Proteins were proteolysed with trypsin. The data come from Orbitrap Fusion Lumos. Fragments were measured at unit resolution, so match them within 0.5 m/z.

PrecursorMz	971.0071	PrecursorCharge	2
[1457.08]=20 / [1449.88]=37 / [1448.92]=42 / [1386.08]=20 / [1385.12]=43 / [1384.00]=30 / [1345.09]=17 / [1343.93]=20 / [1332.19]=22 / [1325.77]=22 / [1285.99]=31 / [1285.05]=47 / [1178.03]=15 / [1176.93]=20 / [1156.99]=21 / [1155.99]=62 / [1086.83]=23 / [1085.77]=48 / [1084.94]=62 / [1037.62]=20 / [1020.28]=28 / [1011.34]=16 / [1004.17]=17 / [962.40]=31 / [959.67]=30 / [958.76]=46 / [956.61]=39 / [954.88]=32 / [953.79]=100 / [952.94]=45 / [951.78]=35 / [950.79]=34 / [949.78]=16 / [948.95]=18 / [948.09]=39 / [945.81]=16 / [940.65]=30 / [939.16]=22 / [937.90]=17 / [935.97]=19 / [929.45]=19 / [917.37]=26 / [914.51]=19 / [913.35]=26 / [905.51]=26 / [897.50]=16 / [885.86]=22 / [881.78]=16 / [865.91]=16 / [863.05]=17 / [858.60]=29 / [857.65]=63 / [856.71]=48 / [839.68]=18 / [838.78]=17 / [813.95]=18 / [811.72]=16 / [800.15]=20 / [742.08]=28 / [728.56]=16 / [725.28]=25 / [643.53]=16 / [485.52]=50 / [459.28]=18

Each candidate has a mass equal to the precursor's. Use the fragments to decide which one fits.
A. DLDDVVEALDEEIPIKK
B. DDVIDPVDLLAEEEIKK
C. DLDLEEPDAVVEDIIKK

Answer: A
Matched b and y ions: 13 for A, 5 for B and 4 for C.

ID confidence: firm, 99%
Fragment ions: 485.52 is y4, 856.71 is y7, 1084.94 is y9, 1155.99 is y10, 1285.05 is y11, 1384.00 is y12, 742.08 is y13^2, 459.28 is b4, 857.65 is b8, 1343.93 is b12, 1457.08 is b13, 838.78 is y7-18, 1325.77 is b12-18, 839.68 is b8-18 or y7-17, 962.40 is p-18^2, 858.60 is b8+i, 1156.99 is y10+i, 1285.99 is y11+i, 1345.09 is b12+i